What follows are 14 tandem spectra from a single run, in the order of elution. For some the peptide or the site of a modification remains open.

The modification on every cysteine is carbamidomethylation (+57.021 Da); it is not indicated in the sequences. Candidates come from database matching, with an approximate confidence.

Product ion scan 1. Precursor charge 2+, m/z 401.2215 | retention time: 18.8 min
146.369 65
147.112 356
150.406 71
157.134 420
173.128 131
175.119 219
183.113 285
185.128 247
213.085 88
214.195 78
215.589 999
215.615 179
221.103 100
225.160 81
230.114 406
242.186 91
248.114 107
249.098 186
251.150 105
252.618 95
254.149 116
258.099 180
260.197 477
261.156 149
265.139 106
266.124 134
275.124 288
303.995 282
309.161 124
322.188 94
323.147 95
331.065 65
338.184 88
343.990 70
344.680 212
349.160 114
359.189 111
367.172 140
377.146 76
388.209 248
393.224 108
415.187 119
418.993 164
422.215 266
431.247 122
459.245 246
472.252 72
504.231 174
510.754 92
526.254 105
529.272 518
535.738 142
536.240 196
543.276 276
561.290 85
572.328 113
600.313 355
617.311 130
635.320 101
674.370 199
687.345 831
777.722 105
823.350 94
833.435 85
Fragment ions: y1 (175.119), y2 (322.188), y3 (459.245), y4 (572.328), b3 (230.114)
Matches:
#1 ATGLHFR	0.40
#2 ISAPQER via the M+1 peak	0.25
Neutral mass: 800.428 Da

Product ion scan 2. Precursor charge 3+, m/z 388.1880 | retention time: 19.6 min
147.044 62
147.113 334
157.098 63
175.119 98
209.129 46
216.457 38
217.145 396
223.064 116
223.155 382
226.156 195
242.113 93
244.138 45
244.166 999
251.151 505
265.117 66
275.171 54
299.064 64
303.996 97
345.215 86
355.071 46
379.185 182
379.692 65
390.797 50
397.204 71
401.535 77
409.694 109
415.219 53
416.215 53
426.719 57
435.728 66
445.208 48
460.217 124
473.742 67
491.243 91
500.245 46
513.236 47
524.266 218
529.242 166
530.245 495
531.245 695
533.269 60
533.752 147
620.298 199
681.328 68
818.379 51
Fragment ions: y1 (175.119), y4 (533.269), y5 (620.298), y6 2+ (379.185), y7 2+ (435.728), y8 2+ (500.245), y7-H2O 2+ (426.719), y8-H2O 2+ (491.243), a2 (265.117)
Matches:
#1 YELHSETQR	0.90
Neutral mass: 1161.542 Da

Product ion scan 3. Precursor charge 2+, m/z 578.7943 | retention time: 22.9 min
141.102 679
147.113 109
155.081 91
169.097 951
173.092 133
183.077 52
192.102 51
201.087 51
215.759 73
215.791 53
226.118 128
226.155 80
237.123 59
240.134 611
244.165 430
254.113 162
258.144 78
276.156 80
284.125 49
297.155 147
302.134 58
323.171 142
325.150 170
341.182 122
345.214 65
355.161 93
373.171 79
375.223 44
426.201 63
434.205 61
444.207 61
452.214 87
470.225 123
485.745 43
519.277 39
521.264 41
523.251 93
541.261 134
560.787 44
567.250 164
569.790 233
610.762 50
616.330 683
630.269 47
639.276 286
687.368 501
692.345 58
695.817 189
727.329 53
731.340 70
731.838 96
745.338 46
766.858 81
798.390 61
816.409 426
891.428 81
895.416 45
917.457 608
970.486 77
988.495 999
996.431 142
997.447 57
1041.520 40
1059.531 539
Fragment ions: nothing assigned
Matches: not identified
Neutral mass: 1155.574 Da

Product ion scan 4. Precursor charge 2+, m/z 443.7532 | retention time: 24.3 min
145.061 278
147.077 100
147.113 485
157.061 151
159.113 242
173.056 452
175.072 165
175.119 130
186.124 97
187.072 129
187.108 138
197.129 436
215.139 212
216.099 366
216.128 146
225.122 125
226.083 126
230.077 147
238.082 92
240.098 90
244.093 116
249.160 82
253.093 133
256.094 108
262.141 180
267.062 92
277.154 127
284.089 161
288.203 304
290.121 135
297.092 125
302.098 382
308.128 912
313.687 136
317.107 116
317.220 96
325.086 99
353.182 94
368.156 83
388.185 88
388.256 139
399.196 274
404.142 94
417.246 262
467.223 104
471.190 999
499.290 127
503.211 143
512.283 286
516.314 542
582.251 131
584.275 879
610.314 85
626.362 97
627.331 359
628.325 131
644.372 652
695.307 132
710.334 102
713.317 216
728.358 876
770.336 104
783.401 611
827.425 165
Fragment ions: y1 (147.113), y3 (317.220), y4 (388.256), y5 (516.314), y6 (644.372), y5-NH3 (499.290), b2-H2O (225.122), b3-H2O (353.182), a2 (215.139)
Matches:
#1 ELQQAGLK	0.90
Neutral mass: 885.492 Da

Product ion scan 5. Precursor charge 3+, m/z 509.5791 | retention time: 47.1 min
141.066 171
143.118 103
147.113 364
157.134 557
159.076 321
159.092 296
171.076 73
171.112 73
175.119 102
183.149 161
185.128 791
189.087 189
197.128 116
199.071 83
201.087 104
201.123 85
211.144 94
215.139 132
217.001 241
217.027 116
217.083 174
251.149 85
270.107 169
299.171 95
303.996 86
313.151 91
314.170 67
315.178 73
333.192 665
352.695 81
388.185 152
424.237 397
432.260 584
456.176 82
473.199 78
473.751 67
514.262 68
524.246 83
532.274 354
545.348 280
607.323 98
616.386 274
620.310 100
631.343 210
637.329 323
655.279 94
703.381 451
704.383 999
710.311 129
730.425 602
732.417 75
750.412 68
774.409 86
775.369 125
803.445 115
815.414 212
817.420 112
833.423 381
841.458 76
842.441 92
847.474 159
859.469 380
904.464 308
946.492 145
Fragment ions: y1 (175.119), y4 (532.274), y5 (631.343), y6 (817.420), b2 (251.149), b6 (710.311), y4-H2O (514.262), W immonium (159.092)
Matches:
#1 LHSDEQWVEVER	0.85
Neutral mass: 1525.715 Da
Looks chimeric with: ASENAIVWK (2+), giving y1 (147.113), b2 (159.076), y2 (333.192), y3 (432.260), b5 (473.199), y4 (545.348), y5 (616.386), y6 (730.425), y7 (859.469)

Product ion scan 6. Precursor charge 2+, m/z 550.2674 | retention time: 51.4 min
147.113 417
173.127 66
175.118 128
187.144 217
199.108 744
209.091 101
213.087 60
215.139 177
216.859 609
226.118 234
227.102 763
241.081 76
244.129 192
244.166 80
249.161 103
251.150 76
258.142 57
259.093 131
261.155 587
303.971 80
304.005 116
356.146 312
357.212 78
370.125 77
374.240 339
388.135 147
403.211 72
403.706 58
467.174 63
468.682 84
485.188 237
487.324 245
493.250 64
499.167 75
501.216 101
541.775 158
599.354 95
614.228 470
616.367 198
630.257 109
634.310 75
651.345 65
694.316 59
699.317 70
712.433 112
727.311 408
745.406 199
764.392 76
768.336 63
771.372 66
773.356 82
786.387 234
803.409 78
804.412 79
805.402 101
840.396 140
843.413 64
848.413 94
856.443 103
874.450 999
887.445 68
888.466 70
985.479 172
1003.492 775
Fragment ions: nothing assigned
Matches: no confident match
Neutral mass: 1098.520 Da

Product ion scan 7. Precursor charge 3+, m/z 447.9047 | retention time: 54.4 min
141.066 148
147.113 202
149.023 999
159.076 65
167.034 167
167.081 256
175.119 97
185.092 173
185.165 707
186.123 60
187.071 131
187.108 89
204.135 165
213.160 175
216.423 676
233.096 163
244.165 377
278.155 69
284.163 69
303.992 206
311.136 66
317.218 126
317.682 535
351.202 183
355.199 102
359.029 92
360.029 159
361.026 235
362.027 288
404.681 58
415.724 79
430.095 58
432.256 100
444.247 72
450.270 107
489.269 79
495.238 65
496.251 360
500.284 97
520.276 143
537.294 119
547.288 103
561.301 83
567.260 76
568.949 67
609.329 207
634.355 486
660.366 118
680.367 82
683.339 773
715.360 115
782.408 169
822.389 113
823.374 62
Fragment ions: nothing assigned
Matches: no confident match
Neutral mass: 1340.692 Da

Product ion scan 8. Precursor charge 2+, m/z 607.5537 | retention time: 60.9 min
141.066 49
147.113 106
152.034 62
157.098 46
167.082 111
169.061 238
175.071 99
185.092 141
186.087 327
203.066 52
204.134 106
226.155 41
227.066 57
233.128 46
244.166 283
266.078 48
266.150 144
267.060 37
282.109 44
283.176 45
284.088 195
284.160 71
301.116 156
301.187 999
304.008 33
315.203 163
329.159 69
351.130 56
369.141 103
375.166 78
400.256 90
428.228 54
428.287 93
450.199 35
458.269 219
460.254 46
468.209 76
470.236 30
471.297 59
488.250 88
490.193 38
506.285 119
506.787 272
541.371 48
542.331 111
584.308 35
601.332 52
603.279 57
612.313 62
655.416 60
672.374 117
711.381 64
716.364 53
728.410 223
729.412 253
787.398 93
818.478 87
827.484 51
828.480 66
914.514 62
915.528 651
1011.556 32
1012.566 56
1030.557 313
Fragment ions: nothing assigned
Matches: none found
Neutral mass: 1213.093 Da
Part of the spectrum fits: GQDPYNILAPK (2+), giving y1 (147.113), b2 (186.087), y2 (244.166), b3 (301.116), y3 (315.203), y4 (428.287), y5 (541.371), y6 (655.416), y7 (818.478), y8 (915.528), y9 (1030.557)

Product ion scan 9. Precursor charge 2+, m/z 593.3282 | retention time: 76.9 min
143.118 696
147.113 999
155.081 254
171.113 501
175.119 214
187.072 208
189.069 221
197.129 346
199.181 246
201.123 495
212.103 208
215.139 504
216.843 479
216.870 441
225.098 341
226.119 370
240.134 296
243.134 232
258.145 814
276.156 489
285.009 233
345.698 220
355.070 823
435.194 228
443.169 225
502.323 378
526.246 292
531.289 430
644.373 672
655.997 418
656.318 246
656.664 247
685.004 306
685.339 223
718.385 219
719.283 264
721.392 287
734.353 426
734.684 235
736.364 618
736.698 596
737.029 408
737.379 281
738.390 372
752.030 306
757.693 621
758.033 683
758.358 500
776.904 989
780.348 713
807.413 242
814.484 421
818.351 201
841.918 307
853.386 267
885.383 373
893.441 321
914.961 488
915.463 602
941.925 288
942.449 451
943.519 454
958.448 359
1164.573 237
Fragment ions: y1 (175.119), y4 (531.289), y5 (644.373), y7 (814.484), y8 (943.519), b2 (243.134), a2 (215.139)
Matches:
#1 EIEGLLENIR	0.80
Neutral mass: 1184.642 Da

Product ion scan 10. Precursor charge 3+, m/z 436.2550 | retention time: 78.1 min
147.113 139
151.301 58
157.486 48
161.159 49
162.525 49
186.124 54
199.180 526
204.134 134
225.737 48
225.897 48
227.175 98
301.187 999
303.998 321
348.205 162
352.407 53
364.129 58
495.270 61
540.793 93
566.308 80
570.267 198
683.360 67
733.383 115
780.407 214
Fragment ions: y1 (147.113), y2 (204.134), y3 (301.187), y7 (733.383), y10 2+ (540.793), b2 (227.175), y2-H2O (186.124), a2 (199.180), internal PLH (348.205), internal PLHF (495.270), internal PLHFA (566.308)
Matches:
#1 LLPLHFAVDPGK	0.75
Neutral mass: 1305.743 Da

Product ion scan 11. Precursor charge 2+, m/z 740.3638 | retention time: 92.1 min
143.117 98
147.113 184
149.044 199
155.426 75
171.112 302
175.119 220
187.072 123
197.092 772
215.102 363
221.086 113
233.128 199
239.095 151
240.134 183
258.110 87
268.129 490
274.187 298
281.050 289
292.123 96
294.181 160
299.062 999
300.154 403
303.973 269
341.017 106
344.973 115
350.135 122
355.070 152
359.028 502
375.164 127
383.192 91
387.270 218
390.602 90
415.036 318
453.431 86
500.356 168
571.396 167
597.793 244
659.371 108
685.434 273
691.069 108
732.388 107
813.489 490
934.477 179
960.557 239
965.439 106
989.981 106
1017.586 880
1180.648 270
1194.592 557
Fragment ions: y1 (147.113), y2 (294.181), y7 (934.477), y9 (1194.592), y9 2+ (597.793), b2 (215.102), b4 (383.192), b2-H2O (197.092), b3-H2O (268.129), internal PYN (375.164)
Matches:
#1 [+42.0106]-ATAPYNYSYIFK	0.80
Neutral mass: 1478.713 Da
Looks chimeric with: LGEYGFQNALIVR (2+), giving b2 (171.112), y1 (175.119), y2 (274.187), b3 (300.154), y3 (387.270), y4 (500.356), y5 (571.396), y6 (685.434), y7 (813.489), y8 (960.557), y9 (1017.586), y10 (1180.648)

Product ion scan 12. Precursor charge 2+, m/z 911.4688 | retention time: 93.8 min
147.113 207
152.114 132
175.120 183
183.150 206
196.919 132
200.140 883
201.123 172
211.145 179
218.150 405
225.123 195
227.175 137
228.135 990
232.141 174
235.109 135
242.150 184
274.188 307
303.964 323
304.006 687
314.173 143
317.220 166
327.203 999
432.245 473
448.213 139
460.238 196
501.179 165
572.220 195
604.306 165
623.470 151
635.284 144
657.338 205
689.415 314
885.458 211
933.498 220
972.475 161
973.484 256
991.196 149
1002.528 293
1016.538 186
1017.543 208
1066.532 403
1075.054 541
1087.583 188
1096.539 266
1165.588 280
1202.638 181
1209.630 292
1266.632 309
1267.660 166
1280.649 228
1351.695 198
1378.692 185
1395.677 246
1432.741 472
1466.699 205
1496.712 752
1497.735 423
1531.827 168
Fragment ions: nothing assigned
Matches: unassigned
Neutral mass: 1820.923 Da

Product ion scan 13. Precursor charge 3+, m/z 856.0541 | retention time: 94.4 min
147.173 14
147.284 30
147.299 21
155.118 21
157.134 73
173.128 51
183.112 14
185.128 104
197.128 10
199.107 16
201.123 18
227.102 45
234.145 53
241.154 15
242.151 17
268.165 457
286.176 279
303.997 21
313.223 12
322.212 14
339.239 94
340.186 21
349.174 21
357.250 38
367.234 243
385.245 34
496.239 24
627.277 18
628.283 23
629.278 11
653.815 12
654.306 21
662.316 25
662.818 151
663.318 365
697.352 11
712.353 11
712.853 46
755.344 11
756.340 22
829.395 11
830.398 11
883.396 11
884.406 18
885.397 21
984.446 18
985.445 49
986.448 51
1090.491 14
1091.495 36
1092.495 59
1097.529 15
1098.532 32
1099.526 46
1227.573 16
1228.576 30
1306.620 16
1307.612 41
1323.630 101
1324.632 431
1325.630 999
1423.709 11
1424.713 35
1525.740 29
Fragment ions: nothing assigned
Matches: unassigned
Neutral mass: 2565.140 Da

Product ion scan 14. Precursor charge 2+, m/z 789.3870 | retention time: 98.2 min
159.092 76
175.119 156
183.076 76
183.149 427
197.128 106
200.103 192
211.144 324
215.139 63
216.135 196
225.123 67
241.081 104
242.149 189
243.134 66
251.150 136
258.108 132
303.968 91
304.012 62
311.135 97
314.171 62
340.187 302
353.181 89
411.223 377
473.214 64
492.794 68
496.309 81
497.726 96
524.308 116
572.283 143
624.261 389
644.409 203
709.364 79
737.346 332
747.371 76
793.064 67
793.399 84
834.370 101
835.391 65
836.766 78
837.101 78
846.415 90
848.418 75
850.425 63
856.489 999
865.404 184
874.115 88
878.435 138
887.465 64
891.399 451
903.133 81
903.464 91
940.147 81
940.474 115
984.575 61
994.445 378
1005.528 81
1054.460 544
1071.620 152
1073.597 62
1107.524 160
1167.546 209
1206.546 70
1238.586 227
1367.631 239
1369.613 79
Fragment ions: nothing assigned
Matches: no confident match
Neutral mass: 1576.759 Da

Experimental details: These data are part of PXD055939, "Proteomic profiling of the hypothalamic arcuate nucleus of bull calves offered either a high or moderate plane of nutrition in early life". The sample analysed here came from Bos taurus. Tissue homogenised with beads, protein extracted and digested with the PreOmics iST kit; peptides in 3% acetonitrile/0.1% formic acid analysed by label-free nanoLC-MS/MS on an M-Class UPLC coupled to a Q Exactive HF-X; MaxQuant/Andromeda search. The digest was prepared with trypsin. Ion dissociation was performed by HCD.